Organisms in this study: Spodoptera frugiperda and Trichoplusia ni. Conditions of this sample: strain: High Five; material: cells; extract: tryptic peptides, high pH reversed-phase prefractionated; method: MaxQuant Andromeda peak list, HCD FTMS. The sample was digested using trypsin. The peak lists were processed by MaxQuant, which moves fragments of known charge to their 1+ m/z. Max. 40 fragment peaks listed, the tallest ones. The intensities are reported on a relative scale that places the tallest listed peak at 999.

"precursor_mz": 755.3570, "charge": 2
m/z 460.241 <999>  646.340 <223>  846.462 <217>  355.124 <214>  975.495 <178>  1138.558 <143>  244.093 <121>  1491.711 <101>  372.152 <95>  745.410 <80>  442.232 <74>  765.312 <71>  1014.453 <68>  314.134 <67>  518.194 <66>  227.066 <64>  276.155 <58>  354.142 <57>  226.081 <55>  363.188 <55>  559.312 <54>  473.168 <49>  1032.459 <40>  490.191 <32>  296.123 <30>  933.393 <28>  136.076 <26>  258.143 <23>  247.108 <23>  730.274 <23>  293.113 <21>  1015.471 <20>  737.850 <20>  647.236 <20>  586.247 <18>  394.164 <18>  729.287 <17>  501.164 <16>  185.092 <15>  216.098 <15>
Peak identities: 460.241 y4+; 646.340 y6+; 846.462 y8+; 355.124 b3-NH3+; 975.495 y9+; 1138.558 y10+; 244.093 b2+; 372.152 b3+; 745.410 y7+; 442.232 y4-H2O+; 765.312 b6+; 314.134 internal PSE; 518.194 b4-NH3+; 227.066 b2-NH3+; 276.155 y2+; 354.142 b3-H2O+; 226.081 b2-H2O+; 363.188 y3+; 559.312 y5+; 1032.459 b9-H2O+; 296.123 internal PSE-H2O; 933.393 b8-H2O+; 136.076 Imm-Y; 258.143 y2-H2O+; 293.113 internal YE; 647.236 b5-NH3+; 394.164 internal YET; 185.092 internal PS; 216.098 a2+
Possible peptides:
#1 QDQYETVSVPSEK	0.99
Modifications: none | Elemental formula: C64H100N16O26 | Calculated mass: 1508.6995 Da | Explained intensity: 89% | Species: Trichoplusia ni | Order not fixed by the main ion series: Q1-D2, E12-K13